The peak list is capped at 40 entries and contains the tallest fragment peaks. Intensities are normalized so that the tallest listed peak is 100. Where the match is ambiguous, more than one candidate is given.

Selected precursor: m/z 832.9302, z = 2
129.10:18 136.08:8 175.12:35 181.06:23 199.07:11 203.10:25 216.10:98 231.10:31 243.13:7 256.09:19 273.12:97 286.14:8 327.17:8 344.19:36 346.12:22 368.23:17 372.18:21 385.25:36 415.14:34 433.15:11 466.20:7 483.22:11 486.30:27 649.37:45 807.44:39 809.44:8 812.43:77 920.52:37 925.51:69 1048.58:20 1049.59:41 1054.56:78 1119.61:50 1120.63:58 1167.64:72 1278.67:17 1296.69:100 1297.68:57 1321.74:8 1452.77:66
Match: TEDSIAQISTTMLVR
Confidence: 0.99
Modified residues: none; Chemical formula: C69H121N19O26S; Theoretical neutral mass: 1663.8451 Da; Mass error: +0.5 ppm; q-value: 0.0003
Peak labels: 1120.63: y10 iso1; 1119.61: y10; 807.44: y7; 920.52: y8; 344.19: internal MLV; 175.12: y1; 415.14: b4-H2O; 231.10: b2; 203.10: a2; 346.12: b3; 1048.58: y9; 433.15: b4

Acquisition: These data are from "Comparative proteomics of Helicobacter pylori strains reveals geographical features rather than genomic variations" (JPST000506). Recorded for this sample: organism: Helicobacter pylori. The protease here was trypsin.